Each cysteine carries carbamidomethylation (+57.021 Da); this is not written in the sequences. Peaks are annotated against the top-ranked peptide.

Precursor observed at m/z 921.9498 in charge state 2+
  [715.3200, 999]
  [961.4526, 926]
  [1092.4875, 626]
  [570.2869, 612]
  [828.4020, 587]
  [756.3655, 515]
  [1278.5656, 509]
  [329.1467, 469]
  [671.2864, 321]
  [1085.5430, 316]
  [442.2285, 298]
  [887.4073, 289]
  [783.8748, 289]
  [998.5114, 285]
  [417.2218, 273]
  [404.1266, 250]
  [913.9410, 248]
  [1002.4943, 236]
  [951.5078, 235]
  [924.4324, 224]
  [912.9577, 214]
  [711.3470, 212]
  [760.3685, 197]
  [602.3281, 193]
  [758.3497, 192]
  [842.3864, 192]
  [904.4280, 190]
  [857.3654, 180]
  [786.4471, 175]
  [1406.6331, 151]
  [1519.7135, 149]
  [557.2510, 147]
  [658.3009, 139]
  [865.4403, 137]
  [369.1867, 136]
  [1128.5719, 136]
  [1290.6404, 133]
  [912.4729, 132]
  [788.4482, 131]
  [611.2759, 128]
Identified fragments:
m/z 369.1867: y3
m/z 557.2510: y5
m/z 611.2759: b5
m/z 658.3009: y6
m/z 715.3200: y7
m/z 758.3497: b6
m/z 783.8748: y15²⁺
m/z 828.4020: y8
m/z 998.5114: y10
m/z 1085.5430: y11
m/z 1128.5719: b10
Peptide call: LYYNGFSGLLGTGMNVH
Confidence: 99%
PTMs: none
Chemical formula: C84H123N21O24S
Precursor error: +4.3 ppm
Intensity explained: 29%
Bonds covered: 9 of 16
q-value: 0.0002
Measured neutral mass: 1841.885 Da
Stretches of unproven order: L1-Y2, Y3-G5, G8-L9, G13-M14, N15-H17

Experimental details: Sample: Adineta vaga. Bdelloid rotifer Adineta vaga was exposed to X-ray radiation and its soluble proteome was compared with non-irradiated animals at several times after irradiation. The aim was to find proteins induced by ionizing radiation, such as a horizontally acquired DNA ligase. Sample details: material: whole animal soluble protein extract. Digestion was done with trypsin. Recorded on timsTOF Pro.